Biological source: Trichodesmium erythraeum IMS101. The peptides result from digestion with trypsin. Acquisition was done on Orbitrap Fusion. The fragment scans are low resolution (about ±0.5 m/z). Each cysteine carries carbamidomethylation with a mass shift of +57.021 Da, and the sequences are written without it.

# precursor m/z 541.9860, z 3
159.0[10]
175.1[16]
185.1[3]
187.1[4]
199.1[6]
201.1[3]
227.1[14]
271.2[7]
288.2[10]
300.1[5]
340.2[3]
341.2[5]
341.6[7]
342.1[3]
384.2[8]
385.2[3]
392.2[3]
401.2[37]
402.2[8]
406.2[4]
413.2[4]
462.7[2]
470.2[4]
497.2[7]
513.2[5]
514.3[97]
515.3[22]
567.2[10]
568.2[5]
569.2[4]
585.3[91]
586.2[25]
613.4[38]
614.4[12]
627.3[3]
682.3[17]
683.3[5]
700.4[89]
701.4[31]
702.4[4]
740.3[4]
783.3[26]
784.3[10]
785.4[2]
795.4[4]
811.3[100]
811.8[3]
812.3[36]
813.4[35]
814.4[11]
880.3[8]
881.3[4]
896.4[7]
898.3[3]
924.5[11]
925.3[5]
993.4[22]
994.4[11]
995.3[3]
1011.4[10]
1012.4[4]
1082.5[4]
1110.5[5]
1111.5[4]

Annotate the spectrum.
175.1 y1; 288.2 y2; 401.2 y3; 201.1 y3^2; 514.3 y4; 613.4 y5; 700.4 y6; 185.1 b2; 341.2 b3; 470.2 b4; 585.3 b5; 682.3 b6; 811.3 b7; 406.2 b7^2; 924.5 b8; 1011.4 b9; 1110.5 b10; 271.2 y2-NH3; 384.2 y3-NH3; 567.2 b5-H2O; 993.4 b9-H2O; 783.3 a7; 385.2 y3-NH3 isotope; 402.2 y3 isotope; 515.3 y4 isotope; 586.2 b5 isotope; 614.4 y5 isotope; 683.3 b6 isotope; 701.4 y6 isotope; 925.3 b8 isotope; 994.4 b9-H2O isotope; 1012.4 b9 isotope; 1111.5 b10 isotope

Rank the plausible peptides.
ALREDPELSVILLR, high